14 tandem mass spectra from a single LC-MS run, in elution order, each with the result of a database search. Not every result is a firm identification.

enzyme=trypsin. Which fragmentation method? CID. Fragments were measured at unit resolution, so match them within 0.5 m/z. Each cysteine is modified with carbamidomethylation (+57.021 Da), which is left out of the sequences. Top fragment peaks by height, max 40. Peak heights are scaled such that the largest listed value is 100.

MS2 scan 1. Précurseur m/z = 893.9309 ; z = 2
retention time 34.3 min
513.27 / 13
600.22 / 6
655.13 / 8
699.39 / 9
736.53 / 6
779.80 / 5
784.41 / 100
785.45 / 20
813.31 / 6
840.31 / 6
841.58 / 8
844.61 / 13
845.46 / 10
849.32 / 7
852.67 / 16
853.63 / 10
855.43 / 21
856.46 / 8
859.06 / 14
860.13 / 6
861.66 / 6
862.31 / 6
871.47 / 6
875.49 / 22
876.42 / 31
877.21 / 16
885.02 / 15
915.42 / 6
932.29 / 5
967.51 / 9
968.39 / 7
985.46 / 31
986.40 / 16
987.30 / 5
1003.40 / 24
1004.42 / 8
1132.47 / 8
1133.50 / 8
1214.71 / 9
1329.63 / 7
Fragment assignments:
- y5, 513.27
- y6 +S, 600.22
- y8 +PS, 784.41
- y9 +A, 855.43
- y13, 1214.71
- y14 +D, 1329.63
- b10, 932.29
- b11 +A, 1003.40
- b8-H2O, 699.39
- b9-H2O, 813.31
- b10-NH3, 915.42
- b11-H2O, 985.46
- precursor-H2O(2+), 885.02
- y8 isotope, 785.45
- y9 isotope, 856.46
- b11 isotope, 1004.42
Sequences that fit:
* AGTVEDSGNTAPSSPAGLR, probability 90%
Monoisotopic mass: 1785.8493 Da
Mass error: -1.2 ppm

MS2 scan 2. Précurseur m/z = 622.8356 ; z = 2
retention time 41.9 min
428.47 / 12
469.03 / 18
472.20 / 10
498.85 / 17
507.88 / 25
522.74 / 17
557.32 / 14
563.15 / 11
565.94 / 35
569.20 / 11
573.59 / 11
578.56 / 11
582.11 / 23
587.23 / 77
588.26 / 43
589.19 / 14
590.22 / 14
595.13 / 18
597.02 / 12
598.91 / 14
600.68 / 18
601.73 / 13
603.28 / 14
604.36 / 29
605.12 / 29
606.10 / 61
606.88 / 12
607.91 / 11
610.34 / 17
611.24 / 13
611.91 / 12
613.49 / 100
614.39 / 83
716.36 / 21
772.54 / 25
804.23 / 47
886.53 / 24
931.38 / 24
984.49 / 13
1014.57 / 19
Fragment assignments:
- y7, 772.54
- y8 +N, 886.53
- y9 +Q, 1014.57
- y9(2+), 507.88
- y10(2+) +V, 557.32
- b9, 984.49
- precursor-H2O(2+), 613.49
Sequences that fit:
* MVQNGDILLNK, probability 99%
Monoisotopic mass: 1243.6595 Da
Mass error: -2.3 ppm

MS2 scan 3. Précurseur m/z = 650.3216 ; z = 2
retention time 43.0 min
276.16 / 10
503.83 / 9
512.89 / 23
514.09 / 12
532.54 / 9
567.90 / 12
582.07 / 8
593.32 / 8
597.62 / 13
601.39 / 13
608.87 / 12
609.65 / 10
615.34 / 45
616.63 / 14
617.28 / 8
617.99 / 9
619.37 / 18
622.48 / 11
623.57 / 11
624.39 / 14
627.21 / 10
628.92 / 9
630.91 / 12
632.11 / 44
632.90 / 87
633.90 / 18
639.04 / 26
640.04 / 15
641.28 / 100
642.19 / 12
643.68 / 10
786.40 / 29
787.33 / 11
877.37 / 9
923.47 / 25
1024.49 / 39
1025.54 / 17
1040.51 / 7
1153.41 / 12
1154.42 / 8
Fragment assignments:
- y5, 639.04
- y6 +F, 786.40
- y7 +H, 923.47
- y8 +T, 1024.49
- y8(2+), 512.89
- b2 +FQ, 276.16
- b7, 877.37
- b8 +Y, 1040.51
- b9 +I, 1153.41
- precursor-H2O(2+), 641.28
- y6 isotope, 787.33
- y8 isotope, 1025.54
- b9 isotope, 1154.42
Sequences that fit:
* FQTHFSEYIK, probability 99%
Monoisotopic mass: 1298.6295 Da
Mass error: -0.7 ppm

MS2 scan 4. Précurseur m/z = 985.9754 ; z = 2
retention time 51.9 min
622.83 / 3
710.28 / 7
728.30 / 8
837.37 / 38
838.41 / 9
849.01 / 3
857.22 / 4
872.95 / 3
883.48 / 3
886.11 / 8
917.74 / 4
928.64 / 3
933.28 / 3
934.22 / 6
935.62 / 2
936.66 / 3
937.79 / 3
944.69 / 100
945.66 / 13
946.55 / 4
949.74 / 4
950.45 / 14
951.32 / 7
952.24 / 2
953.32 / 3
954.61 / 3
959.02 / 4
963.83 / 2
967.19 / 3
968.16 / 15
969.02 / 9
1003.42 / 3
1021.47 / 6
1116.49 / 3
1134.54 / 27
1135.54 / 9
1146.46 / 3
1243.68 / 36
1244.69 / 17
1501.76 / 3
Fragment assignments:
- y7, 837.37
- y8 +I, 950.45
- y10 +PV, 1146.46
- y11 +P, 1243.68
- y13 +EE, 1501.76
- y16(2+) +GPD, 886.11
- b7, 728.30
- b10 +PPV, 1021.47
- b11 +I, 1134.54
- b7-H2O, 710.28
- b10-H2O, 1003.42
- b11-H2O, 1116.49
- y7 isotope, 838.41
- y8 isotope, 951.32
- b11 isotope, 1135.54
- y11 isotope, 1244.69
Sequences that fit:
* SLGPDEEPPVIPSNNYSR, probability 90%
Monoisotopic mass: 1969.9381 Da
Mass error: -1.0 ppm

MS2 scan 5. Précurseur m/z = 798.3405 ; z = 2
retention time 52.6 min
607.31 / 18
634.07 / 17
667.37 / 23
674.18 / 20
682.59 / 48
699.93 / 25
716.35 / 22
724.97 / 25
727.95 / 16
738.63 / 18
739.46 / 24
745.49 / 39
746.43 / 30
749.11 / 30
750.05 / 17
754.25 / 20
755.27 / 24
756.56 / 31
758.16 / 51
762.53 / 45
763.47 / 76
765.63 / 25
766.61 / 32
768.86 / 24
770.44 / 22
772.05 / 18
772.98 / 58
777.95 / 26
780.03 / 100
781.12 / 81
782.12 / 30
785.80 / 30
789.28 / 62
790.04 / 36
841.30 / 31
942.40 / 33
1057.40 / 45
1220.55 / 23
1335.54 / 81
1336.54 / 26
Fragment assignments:
- y5, 607.31
- y6 +F, 754.25
- y7 +S, 841.30
- y8 +T, 942.40
- y9 +D, 1057.40
- y10 +Y, 1220.55
- y11 +D, 1335.54
- y12(2+) +I, 724.97
- b6, 755.27
- precursor-H2O(2+), 789.28
- y11 isotope, 1336.54
Sequences that fit:
* FIDYDTSFSEDEK, probability 99%
Monoisotopic mass: 1594.6675 Da
Mass error: -0.7 ppm

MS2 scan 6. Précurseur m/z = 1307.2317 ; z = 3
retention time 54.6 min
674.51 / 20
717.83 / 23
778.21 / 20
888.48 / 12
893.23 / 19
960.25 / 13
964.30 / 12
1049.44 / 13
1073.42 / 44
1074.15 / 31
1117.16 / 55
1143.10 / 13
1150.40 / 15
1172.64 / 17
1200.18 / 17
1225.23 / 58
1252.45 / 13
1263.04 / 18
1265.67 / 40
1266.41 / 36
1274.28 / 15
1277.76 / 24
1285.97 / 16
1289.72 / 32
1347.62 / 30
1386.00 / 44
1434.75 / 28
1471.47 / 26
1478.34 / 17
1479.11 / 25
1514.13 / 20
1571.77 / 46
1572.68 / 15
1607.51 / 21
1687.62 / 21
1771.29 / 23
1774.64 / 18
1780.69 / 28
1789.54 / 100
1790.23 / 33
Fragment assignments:
- y9, 888.48
- y14, 1347.62
- y14(2+), 674.51
- y15 +S, 1434.75
- y15(2+), 717.83
- y23(2+), 1073.42
- y24(2+) +S, 1117.16
- y26(2+) +SE, 1225.23
- y29(2+) +TGY, 1386.00
- y31(2+) +GE, 1479.11
- y32(2+) +A, 1514.13
- y33(2+) +D, 1571.77
- y34(2+) +A, 1607.51
- b7, 778.21
- b8 +D, 893.23
- b9 +A, 964.30
- b11 +GE, 1150.40
- b14 +TGY, 1471.47
- b16 +SE, 1687.62
- b17 +S, 1774.64
- b37(2+), 1789.54
- y25-H2O(2+), 1172.64
- b37-H2O(2+) or b37-NH3(2+), 1780.69
Sequences that fit:
* ADDEEFADAGETGYSESPSQGVDGASPSSSTGTSSNVPVK, probability 90%
Monoisotopic mass: 3918.6675 Da
Mass error: +1.5 ppm

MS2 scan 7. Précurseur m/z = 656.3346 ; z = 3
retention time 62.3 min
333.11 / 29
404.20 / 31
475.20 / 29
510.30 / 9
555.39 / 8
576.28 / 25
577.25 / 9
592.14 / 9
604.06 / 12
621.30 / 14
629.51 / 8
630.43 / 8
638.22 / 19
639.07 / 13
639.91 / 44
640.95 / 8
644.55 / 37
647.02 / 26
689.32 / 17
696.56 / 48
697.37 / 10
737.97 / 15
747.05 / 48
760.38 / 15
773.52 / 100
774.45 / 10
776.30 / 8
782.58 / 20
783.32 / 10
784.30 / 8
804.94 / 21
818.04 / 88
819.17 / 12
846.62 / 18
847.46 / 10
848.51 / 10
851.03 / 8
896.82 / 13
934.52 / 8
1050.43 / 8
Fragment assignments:
- y3 +GTR, 333.11
- y4 +A, 404.20
- y5 +A, 475.20
- y6 +T, 576.28
- y7 +I, 689.32
- y8 +A, 760.38
- b12(2+), 639.91
- b13(2+) +I, 696.56
- b14(2+) +T, 747.05
- b15(2+) +A, 782.58
- b16(2+) +A, 818.04
- b17(2+) +G, 846.62
- b18(2+) +T, 896.82
- y17-H2O(2+), 851.03
- b14-H2O(2+), 737.97
- b15-H2O(2+), 773.52
- y6 isotope, 577.25
Sequences that fit:
* FTLTTCTPEGVAITAAGTR, probability 90%
Monoisotopic mass: 1965.9830 Da
Mass error: -0.5 ppm

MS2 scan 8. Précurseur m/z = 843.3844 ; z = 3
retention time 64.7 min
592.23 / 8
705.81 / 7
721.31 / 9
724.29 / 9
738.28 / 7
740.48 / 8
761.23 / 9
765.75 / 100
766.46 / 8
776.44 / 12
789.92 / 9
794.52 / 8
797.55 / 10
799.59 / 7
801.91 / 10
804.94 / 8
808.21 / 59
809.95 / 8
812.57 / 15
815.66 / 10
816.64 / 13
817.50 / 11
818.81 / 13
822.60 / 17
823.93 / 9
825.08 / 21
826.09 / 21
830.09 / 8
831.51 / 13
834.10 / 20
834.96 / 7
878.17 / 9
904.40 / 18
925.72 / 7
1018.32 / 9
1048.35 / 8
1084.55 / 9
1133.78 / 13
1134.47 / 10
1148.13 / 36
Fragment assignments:
- y5, 592.23
- y6 +E, 721.31
- y13(2+), 705.81
- y19(2+), 1018.32
- b7, 724.29
- b10 +PQV, 1048.35
- b15(2+), 740.48
- b18(2+) +TNI, 904.40
- b21(2+) +ECA, 1084.55
- b22(2+) +V, 1134.47
Sequences that fit:
* SGFAMTEPQVASSDATNIECAVSR, probability 90%
Monoisotopic mass: 2527.1319 Da
Mass error: -0.2 ppm

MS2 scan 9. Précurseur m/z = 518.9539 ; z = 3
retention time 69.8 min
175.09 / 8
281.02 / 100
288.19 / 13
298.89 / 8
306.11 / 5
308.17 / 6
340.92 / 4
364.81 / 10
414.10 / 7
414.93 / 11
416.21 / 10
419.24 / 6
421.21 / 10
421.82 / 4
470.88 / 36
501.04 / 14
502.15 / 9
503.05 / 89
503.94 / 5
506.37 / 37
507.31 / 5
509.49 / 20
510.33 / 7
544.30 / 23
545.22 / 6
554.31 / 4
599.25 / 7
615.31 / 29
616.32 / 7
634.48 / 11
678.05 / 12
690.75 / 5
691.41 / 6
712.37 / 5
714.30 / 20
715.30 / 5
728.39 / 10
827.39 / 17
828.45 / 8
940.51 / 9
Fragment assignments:
- y1 +R, 175.09
- y2 +L, 288.19
- y3 +Q, 416.21
- y4 +Q, 544.30
- y5 +A, 615.31
- y6 +L, 728.39
- y6(2+), 364.81
- y7(2+) +L, 421.21
- y12(2+), 678.05
- b7, 714.30
- b8 +L, 827.39
- b8(2+), 414.10
- b12(2+), 634.48
- b13(2+) +L, 690.75
- y8(2+) or b9(2+), 470.88
- b10(2+) or y9(2+), 506.37
- b9 or y8, 940.51
- y4 isotope, 545.22
- y5 isotope, 616.32
- b7 isotope, 715.30
- b8 isotope, 828.45
Sequences that fit:
* AEDLDAVLLAQQLR, probability 99%
Monoisotopic mass: 1553.8413 Da
Mass error: -0.9 ppm

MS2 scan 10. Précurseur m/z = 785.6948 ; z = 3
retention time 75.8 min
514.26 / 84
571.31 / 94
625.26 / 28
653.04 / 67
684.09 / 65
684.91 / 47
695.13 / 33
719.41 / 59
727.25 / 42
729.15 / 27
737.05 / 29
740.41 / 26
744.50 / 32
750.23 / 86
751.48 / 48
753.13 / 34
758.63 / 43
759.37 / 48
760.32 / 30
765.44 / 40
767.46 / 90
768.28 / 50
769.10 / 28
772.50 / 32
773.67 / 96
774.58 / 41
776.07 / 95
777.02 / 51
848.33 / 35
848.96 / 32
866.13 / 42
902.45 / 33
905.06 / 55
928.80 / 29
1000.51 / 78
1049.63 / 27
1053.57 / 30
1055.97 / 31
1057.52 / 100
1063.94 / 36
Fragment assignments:
- y5, 625.26
- y11(2+), 684.09
- y12(2+) +S, 727.25
- y18(2+), 1049.63
- b9, 902.45
- b16(2+), 866.13
Sequences that fit:
* AVSPDFGDLSNQEQELESSFR, probability 90%
Monoisotopic mass: 2354.0662 Da
Mass error: -1.6 ppm

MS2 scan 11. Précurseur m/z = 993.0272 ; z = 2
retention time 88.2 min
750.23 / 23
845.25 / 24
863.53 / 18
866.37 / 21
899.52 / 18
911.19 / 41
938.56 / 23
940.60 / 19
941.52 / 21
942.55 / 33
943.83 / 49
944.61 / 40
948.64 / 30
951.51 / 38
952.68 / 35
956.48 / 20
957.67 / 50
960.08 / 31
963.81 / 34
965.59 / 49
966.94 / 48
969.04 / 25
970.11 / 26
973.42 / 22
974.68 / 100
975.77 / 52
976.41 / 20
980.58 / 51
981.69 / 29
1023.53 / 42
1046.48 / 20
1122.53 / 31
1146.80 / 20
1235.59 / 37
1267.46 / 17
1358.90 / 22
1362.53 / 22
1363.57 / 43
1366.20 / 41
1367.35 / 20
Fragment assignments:
- y9, 1023.53
- y10 +V, 1122.53
- y11 +L, 1235.59
- b8, 863.53
- b8-H2O, 845.25
- y6 or b7, 750.23
Sequences that fit:
* IITSFTSLVDSADFLEVK, probability 60%
* something else, probability 40%

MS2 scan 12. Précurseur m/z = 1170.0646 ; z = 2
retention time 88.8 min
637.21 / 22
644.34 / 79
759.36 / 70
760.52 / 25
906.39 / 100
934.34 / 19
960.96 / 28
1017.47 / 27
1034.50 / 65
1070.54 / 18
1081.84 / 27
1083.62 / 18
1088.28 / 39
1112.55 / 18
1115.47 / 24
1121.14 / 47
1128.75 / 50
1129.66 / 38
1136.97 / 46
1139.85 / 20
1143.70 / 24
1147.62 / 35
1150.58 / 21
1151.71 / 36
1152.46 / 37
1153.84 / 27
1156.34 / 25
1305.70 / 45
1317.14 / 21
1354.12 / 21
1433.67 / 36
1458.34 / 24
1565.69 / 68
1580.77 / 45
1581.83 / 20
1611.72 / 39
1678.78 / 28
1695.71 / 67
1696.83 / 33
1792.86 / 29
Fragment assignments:
- y6, 644.34
- y7 +D, 759.36
- y8 +F, 906.39
- y9 +Q, 1034.50
- y10 +L, 1147.62
- y13 +CEE, 1565.69
- y14 +L, 1678.78
- y16(2+) +QN, 960.96
- b8, 934.34
- b11 +EEL, 1305.70
- b12 +Q, 1433.67
- b13 +F, 1580.77
- b14 +D, 1695.71
- y9-NH3 or y17(2+), 1017.47
- y15 or b15, 1792.86
- y7 isotope, 760.52
- b13 isotope, 1581.83
- b14 isotope, 1696.83
Sequences that fit:
* ASFLQNLCEELQFDPELASK, probability 99%
Monoisotopic mass: 2338.1151 Da
Mass error: -0.2 ppm

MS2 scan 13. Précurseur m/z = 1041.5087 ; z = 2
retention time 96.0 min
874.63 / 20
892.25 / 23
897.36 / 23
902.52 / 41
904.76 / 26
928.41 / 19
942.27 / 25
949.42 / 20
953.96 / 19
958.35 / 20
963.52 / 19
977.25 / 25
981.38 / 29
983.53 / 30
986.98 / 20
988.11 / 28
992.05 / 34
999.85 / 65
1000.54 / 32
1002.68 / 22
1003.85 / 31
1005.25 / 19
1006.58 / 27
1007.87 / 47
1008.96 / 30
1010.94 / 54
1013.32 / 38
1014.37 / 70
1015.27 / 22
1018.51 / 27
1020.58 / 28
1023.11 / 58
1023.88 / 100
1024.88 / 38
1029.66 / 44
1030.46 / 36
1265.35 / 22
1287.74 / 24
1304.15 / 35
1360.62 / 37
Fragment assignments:
- y13, 1360.62
- y18(2+), 902.52
Sequences that fit:
* DYTGADVNANNFLAALLGDK, probability 60%
* something else, probability 40%

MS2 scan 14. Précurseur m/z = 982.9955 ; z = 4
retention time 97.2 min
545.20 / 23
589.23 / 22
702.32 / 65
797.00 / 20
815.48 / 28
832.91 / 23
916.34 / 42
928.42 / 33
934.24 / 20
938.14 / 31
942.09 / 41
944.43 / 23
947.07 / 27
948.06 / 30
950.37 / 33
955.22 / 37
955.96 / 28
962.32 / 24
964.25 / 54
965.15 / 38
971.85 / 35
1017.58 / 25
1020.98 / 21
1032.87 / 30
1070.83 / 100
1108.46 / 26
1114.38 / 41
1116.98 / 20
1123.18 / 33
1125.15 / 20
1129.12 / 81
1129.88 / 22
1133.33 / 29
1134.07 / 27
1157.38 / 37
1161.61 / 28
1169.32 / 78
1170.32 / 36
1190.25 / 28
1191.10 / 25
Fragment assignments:
- y5, 589.23
- y6 +I, 702.32
- y7 +L, 815.48
- y8 +T, 916.34
- y9 +T, 1017.58
- y14(2+), 797.00
- y32(3+), 1129.12
- b5, 545.20
- b22(2+), 1133.33
- b23(2+) +A, 1169.32
Sequences that fit:
* SDIQTPGLANVAATVMNLHGFQAPADYETTLIEVVDK, probability 90%
Monoisotopic mass: 3927.9564 Da
Mass error: -0.9 ppm